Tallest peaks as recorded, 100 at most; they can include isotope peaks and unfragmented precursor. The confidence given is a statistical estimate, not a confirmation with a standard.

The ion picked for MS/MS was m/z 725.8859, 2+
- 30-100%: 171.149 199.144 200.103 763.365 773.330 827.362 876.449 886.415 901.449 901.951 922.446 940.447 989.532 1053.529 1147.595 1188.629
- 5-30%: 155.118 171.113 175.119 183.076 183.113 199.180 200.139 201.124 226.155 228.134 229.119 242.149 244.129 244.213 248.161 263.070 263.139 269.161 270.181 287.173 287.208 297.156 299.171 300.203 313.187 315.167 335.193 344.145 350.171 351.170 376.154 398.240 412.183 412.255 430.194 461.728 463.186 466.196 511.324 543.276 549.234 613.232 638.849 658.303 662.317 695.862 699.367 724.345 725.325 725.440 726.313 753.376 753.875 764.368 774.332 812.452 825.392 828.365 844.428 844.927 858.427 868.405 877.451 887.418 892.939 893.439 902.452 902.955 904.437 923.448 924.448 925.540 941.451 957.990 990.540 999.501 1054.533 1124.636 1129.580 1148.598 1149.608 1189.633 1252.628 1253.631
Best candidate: VVAQLLTLM(ox)DGM(ox)K
Estimated confidence: 99%
Elemental formula: C62H111N15O20S2 | Precursor error: +0.1 ppm | Share of listed intensity explained: 43% | Backbone bonds with an ion: 8 of 12 | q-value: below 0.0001 | From protein: Cdc48-like protein, putative (EHI_176970, C4LY22) | Position in protein: 323-335 | Measured neutral mass: 1449.757 Da | Residues whose order the peaks leave open: T7-L8, G11-K13
Explained peaks: 351.17: y3 +GM(ox)K, 466.20: y4 +D, 613.23: y5 +M(ox), 827.36: y7 +TL, 940.45: y8 +L, 1053.53: y9 +L, 1252.63: y11 +AQ, 199.14: b2 +VV, 270.18: b3 +A, 398.24: b4 +Q, 511.32: b5 +L, 287.17: y3-CH4SO, 549.23: y5-CH4SO, 662.32: y6-CH4SO, 763.37: y7-CH4SO, 876.45: y8-CH4SO, 989.53: y9-CH4SO, 1188.63: y11-CH4SO, 171.15: a2, 299.17: internal VAQ, 313.19: internal AQL, 376.15: internal LM(ox)D, 412.26: internal VAQL, 764.37: y7-CH4SO isotope, 828.37: y7 isotope, 877.45: y8-CH4SO isotope, 941.45: y8 isotope, 990.54: y9-CH4SO isotope, 1054.53: y9 isotope, 1189.63: y11-CH4SO isotope, 1253.63: y11 isotope

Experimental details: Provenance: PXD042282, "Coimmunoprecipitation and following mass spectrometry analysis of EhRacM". Sample organism: Entamoeba histolytica HM-1:IMSS. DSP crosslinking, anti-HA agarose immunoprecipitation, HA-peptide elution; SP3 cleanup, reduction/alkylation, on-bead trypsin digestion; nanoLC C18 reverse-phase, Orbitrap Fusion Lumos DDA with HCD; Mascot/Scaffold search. Experimental condition: strain: HM-1:IMSS; material: trophozoites; genotype: HA-EhRacM overexpression; treatment: DSP crosslinking; medium: BIS medium; extract: anti-HA co-immunoprecipitation eluate. Proteins were digested with trypsin. What were the spectra measured on? Orbitrap Fusion Lumos.